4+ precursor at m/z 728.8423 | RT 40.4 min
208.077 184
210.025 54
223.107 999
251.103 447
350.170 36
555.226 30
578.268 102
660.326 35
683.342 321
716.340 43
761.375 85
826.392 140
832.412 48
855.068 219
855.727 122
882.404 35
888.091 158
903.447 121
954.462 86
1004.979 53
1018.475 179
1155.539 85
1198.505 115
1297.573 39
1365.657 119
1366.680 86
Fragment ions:
223.107: a(2)
251.103: b(2)
350.170: b(3)
578.268: y(11)^2
660.326: y(6)
683.342: y(13)^2
761.375: y(7)
832.412: y(8)
855.068: y(25)^3
888.091: y(26)^3
903.447: y(9)
954.462: y(19)^2
1004.979: y(20)^2
1018.475: y(10)
1155.539: y(11)
1365.657: y(13)
Top hit: SYVSGSWHTAADEGVPLHDAATGEEVAR (very likely)
Modified residues: none; Formula: C125H186N36O45; Theoretical neutral mass: 2911.3373 Da; Precursor error: +1.0 ppm; Bond coverage: 11 of 27; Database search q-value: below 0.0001; From protein: Bifunctional aldehyde dehydrogenase/enoyl-CoA hydratase (RAM_07940, A0A9R0U6Z7); Organism: Amycolatopsis mediterranei; Residues whose order the peaks leave open: S1-Y2, S4-H8, A10-V15, P16-L17, G23-R28

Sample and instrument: Source organism: Amycolatopsis mediterranei S699. Experimental condition: material: cells. Digestion: trypsin. The data come from Q Exactive.